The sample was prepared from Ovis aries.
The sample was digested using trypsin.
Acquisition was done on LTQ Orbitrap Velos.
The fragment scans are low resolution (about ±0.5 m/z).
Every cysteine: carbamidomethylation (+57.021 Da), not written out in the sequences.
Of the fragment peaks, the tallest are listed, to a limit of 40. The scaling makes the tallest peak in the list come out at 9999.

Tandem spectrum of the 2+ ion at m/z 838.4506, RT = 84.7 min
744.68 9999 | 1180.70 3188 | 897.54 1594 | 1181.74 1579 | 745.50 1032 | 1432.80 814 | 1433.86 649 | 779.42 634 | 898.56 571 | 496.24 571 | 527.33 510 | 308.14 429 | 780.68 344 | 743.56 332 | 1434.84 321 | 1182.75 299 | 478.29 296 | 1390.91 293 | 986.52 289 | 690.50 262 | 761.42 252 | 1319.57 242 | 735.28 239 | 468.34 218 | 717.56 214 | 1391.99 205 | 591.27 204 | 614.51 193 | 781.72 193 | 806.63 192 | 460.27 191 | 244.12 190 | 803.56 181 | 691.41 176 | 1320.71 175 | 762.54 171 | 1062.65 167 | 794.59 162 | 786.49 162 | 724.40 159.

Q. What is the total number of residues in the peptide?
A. The peptide is 15 residues long.

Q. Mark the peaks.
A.
  527.33 y5
  897.54 y8
  1180.70 y10
  1390.91 y12
  744.68 y13^2+
  496.24 b5
  779.42 b7
  1062.65 b9
  478.29 b5-H2O
  761.42 b7-H2O
  468.34 a5
  898.56 y8 isotope
  1181.74 y10 isotope
  1391.99 y12 isotope

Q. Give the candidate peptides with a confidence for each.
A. {"STPPLPWPWSPAALR": "99%"}

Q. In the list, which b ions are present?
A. b5, b7 and b9.